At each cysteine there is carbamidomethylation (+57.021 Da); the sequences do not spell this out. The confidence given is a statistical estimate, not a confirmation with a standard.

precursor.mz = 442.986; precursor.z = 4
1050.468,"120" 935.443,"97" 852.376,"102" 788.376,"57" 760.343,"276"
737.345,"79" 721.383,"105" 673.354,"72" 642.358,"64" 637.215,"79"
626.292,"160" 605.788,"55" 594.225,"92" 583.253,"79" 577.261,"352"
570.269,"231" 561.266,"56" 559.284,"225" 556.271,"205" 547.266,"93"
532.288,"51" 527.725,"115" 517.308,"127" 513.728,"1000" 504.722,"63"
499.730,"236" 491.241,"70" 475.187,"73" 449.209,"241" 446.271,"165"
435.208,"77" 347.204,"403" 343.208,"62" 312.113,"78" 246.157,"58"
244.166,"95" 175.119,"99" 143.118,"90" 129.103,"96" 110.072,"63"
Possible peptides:
* SATKDEQHEILAVTAR, probability 99%
Mods: none | Monoisotopic mass: 1767.9115 Da | Intensity explained: 47% | Backbone bonds with an ion: 9 of 15 | From protein: Glycerol-3-phosphate acyltransferase, chloroplastic (PPAR00522_LOCUS18372, A0A7S0YPF3) | Location: 373-388 | Measured neutral mass: 1767.915 Da
Interpreted peaks: 513.728: b9^2, 347.204: y3, 760.343: b7, 449.209: b8^2, 570.269: b10^2, 446.271: y4, 517.308: y5, 175.119: y1, 504.722: b9-H2O^2, 110.072: imm. H, 246.157: y2, 561.266: b10-H2O^2

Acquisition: This sample is of Polytomella sp. SAG 198.80 origin. Conditions of this sample: strain: SAG 198.80; material: cells; medium: HBP medium with butyrate (1 gC/L); time: exponential growth phase. Peptides were produced with trypsin as the protease. The mass spectrometer was Q Exactive HF.